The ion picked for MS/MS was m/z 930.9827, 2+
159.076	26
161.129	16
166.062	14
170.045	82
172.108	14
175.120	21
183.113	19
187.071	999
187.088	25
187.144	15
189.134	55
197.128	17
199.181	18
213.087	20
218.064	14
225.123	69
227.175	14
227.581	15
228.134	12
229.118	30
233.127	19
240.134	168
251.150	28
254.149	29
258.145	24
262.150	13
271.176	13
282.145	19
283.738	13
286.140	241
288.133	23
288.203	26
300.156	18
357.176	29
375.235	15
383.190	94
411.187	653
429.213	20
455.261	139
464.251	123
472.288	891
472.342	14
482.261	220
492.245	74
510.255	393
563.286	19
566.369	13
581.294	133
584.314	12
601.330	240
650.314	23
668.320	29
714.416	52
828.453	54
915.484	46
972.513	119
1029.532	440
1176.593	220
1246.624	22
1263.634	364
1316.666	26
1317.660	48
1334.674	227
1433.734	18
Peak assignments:
189.134 → y1 +R(+14.02)
288.203 → y2 +V
375.235 → y3 +S
472.288 → y4 +P
601.330 → y5 +E
714.416 → y6 +I
828.453 → y7 +N
915.484 → y8 +S
972.513 → y9 +G
1029.532 → y10 +G
1176.593 → y11 +F
1263.634 → y12 +S
1334.674 → y13 +A
1433.734 → y14 +V
172.108 → y1-NH3
455.261 → y4-NH3
1246.624 → y12-NH3
1316.666 → y13-H2O
1317.660 → y13-NH3
225.123 → b2-NH3
282.145 → b3-NH3
411.187 → b4-NH3
510.255 → b5-NH3
581.294 → b6-NH3
668.320 → b7-NH3
271.176 → a3
159.076 → int. AS
187.071 → int. GE
228.134 → int. NI
229.118 → int. EV
240.134 → int. VAS-H2O
258.145 → int. VAS
286.140 → int. GEV
300.156 → int. LGE
357.176 → int. NIE
Candidates:
  QLGEVASFGGSNIEPSVR(+14.02) | 0.90
PTMs: methylation on R18 | Elemental formula: C80H129N23O28 | Error: +7.0 ppm | Intensity explained: 85% | Bonds covered: 14 of 17 | From protein: Dystrophin (Dmd, P11531) | Protein positions: 3240-3257 | Protein's organism: Mus musculus | Measured neutral mass: 1859.951 Da | Stretches of unproven order: Q1-E4

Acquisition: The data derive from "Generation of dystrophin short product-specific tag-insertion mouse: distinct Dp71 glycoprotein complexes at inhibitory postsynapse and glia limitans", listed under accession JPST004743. Sample origin: Mus musculus. Cleaved with trypsin. Data were collected with HCD fragmentation on Q Exactive.